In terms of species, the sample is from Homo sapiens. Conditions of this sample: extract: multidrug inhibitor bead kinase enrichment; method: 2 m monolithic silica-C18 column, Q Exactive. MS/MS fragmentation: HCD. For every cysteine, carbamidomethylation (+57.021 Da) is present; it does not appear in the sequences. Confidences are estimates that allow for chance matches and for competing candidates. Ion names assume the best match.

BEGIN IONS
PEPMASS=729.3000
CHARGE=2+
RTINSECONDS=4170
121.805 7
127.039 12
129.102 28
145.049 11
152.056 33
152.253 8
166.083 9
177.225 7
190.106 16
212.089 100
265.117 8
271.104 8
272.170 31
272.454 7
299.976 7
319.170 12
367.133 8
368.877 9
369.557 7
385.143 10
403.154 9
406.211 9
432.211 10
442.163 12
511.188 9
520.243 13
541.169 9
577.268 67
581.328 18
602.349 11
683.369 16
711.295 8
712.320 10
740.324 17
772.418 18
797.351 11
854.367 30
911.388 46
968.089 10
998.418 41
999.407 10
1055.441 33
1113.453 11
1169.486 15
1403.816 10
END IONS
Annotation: 319.170 (y3), 520.243 (y6), 577.268 (y7), 740.324 (y8), 797.351 (y9), 854.367 (y10), 911.388 (y11), 998.418 (y12), 1055.441 (y13), 1169.486 (y15), 403.154 (b6), 271.104 (b4-H2O), 385.143 (b6-H2O), 442.163 (b7-H2O)
Sequence: GSGSGGGSGGGYGGGSGSR
Probability correct: 0.99
Lower-ranked matches: none found
Elemental formula: C54H84N22O26; Explained intensity: 41%; Taxon: Homo sapiens